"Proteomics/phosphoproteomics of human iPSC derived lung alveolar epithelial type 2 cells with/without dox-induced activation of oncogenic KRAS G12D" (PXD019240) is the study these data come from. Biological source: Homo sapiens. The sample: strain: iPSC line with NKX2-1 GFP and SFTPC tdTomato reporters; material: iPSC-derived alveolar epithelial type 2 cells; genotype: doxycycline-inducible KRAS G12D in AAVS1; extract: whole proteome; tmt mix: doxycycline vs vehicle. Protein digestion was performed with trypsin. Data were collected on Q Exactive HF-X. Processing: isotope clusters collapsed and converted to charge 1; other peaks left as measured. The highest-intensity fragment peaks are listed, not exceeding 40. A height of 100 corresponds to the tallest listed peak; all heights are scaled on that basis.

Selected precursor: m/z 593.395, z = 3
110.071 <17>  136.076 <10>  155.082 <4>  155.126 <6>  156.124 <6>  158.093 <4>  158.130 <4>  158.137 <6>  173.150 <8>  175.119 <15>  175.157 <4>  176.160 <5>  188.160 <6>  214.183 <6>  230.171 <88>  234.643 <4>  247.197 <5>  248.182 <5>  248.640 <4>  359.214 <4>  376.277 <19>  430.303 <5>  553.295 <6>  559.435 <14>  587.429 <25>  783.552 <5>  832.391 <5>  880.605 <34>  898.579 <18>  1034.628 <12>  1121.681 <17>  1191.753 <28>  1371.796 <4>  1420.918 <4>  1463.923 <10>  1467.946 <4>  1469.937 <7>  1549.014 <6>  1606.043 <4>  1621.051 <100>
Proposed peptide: [TMT6plex]-K[TMT6plex]PVDFK[TMT6plex]K[TMT6plex] (prob. 0.80)
Observed mass: 1777.163 Da
Explained peaks: y1 +K[TMT6plex] 376.277; y3 +FK[TMT6plex] 880.605; y6 +PVD 1191.753; b1 +[TMT6plex]-K[TMT6plex] 587.429; b3 +PV 783.552; b4 +D 898.579; a1 559.435; cleaved tag 230.171